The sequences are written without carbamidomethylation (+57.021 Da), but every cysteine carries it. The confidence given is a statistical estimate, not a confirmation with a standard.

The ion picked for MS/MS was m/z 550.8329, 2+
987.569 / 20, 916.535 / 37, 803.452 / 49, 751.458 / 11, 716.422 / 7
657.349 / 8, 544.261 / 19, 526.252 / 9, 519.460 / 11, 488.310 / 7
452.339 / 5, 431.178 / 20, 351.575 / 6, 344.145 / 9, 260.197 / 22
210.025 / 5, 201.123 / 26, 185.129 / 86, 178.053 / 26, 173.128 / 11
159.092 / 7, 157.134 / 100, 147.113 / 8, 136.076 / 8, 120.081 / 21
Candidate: IALSLDDIIK, 99%
Mods: none
Molecular formula: C50H89N11O16
Theoretical neutral mass: 1099.6489 Da
Precursor mass error: +2.2 ppm
Explained intensity: 75%
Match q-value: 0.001
Organism: Macrostomum lignano
Precursor neutral mass: 1099.651 Da
Annotation: y1 147.113, y2 260.197, y4 488.310, y6 716.422, y7 803.452, y8 916.535, y9 987.569, b2 185.129, a2 157.134, int. LS-CO 173.128, int. LS 201.123, int. LDD 344.145, int. SLDD 431.178

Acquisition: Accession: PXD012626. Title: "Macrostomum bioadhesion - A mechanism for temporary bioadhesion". The sample under study is from Macrostomum lignano. Sample details: strain: DV1; material: tail tissue; extract: deglycosylated. For digestion, trypsin was used. The fragmentation method was HCD, and the measurements were made on Q Exactive.